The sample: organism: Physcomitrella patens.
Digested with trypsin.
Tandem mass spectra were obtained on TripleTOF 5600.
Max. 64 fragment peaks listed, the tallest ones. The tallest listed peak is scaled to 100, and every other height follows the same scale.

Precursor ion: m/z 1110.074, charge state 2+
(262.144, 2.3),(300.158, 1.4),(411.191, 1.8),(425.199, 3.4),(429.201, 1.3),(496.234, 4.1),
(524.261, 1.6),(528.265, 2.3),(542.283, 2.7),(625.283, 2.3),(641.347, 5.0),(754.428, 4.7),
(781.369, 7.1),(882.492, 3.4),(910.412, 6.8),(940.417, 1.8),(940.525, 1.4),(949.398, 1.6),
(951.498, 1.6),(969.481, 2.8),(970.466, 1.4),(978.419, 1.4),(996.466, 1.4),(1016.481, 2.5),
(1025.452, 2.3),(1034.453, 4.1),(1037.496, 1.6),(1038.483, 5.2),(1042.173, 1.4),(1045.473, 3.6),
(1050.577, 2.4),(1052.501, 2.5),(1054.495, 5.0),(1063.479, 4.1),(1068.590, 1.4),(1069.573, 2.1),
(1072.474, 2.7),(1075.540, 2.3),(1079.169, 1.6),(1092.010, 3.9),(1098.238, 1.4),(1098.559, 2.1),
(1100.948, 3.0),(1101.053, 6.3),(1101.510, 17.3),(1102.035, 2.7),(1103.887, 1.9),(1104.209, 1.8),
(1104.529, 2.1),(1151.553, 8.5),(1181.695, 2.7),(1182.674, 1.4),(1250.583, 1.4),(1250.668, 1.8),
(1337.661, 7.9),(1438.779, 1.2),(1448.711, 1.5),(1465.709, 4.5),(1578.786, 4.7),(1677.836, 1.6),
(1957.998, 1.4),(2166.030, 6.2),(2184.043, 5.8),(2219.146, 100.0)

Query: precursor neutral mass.
That works out to 2218.133 Da: (m/z − 1.00728) × 2.

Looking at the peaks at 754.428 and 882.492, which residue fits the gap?
Taking the difference yields 128.064, in agreement with glutamine (Q), residue mass 128.059.

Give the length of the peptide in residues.
It contains 20 residues.

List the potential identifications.
IGELEVLQSVLQEGVEAYDK
Confidence: 0.98

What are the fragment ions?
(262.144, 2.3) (y2),(300.158, 1.4) (b3),(411.191, 1.8) (?),(425.199, 3.4) (y3),(429.201, 1.3) (?),(496.234, 4.1) (y4),
(524.261, 1.6) (b5-18),(528.265, 2.3) (?),(542.283, 2.7) (b5),(625.283, 2.3) (y5),(641.347, 5.0) (b6),(754.428, 4.7) (b7),
(781.369, 7.1) (y7),(882.492, 3.4) (b8),(910.412, 6.8) (y8),(940.417, 1.8) (?),(940.525, 1.4) (?),(949.398, 1.6) (?),
(951.498, 1.6) (b9-18),(969.481, 2.8) (?),(970.466, 1.4) (?),(978.419, 1.4) (?),(996.466, 1.4) (?),(1016.481, 2.5) (?),
(1025.452, 2.3) (?),(1034.453, 4.1) (?),(1037.496, 1.6) (?),(1038.483, 5.2) (y9),(1042.173, 1.4) (?),(1045.473, 3.6) (?),
(1050.577, 2.4) (b10-18),(1052.501, 2.5) (?),(1054.495, 5.0) (?),(1063.479, 4.1) (?),(1068.590, 1.4) (b10),(1069.573, 2.1) (?),
(1072.474, 2.7) (?),(1075.540, 2.3) (?),(1079.169, 1.6) (?),(1092.010, 3.9) (?),(1098.238, 1.4) (?),(1098.559, 2.1) (?),
(1100.948, 3.0) (?),(1101.053, 6.3) (p-18^2),(1101.510, 17.3) (?),(1102.035, 2.7) (?),(1103.887, 1.9) (?),(1104.209, 1.8) (?),
(1104.529, 2.1) (?),(1151.553, 8.5) (y10),(1181.695, 2.7) (b11),(1182.674, 1.4) (?),(1250.583, 1.4) (?),(1250.668, 1.8) (?),
(1337.661, 7.9) (y12),(1438.779, 1.2) (b13),(1448.711, 1.5) (y13-17),(1465.709, 4.5) (y13),(1578.786, 4.7) (y14),(1677.836, 1.6) (y15),
(1957.998, 1.4) (b18),(2166.030, 6.2) (?),(2184.043, 5.8) (?),(2219.146, 100.0) (p)

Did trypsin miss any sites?
It has none.

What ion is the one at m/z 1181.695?
m/z 1181.695 is assigned as b11, that is, the first 11 residues (IGELEVLQSVL), charge 1+.

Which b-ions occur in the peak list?
b3, b5, b6, b7, b8, b10, b11, b13 and b18.